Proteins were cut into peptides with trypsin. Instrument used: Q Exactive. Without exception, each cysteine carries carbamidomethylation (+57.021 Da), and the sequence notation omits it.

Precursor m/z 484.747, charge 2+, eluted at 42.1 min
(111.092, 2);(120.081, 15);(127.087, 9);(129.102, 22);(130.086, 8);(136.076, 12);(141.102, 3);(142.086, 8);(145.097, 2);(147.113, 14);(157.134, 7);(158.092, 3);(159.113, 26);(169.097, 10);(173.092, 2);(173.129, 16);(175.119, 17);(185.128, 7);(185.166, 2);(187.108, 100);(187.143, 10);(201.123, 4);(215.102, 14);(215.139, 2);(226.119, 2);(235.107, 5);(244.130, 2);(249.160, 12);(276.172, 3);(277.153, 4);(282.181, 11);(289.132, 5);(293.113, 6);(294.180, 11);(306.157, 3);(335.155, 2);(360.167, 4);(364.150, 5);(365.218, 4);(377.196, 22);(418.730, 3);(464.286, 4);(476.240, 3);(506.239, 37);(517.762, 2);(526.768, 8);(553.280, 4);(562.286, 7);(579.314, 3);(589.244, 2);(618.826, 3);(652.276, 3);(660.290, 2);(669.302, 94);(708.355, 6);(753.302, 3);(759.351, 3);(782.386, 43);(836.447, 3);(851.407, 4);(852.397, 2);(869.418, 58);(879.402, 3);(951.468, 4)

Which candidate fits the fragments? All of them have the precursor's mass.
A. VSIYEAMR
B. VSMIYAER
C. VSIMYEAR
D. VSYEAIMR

Choose A, VSIYEAMR. Matched b and y ions by option: 9 for A, 4 for B, 6 for C and 5 for D.

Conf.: near certain
Annotation: immonium Y at 136.076, y1-NH3 at 158.092, a2 at 159.113, b2-H2O at 169.097, SI-CO internal at 173.129, y1 at 175.119, b2 at 187.108, SI internal at 201.123, IY-CO internal at 249.160, IY internal at 277.153, b3-H2O at 282.181, y2-NH3 at 289.132, YE internal at 293.113, y2 at 306.157, y5^2 at 335.155, y3-NH3 at 360.167, YEA internal at 364.150, y3 at 377.196, y4 at 506.239, y5-NH3 at 652.276, y5 at 669.302, y6 at 782.386, y7-H2O at 851.407, y7-NH3 at 852.397, y7 at 869.418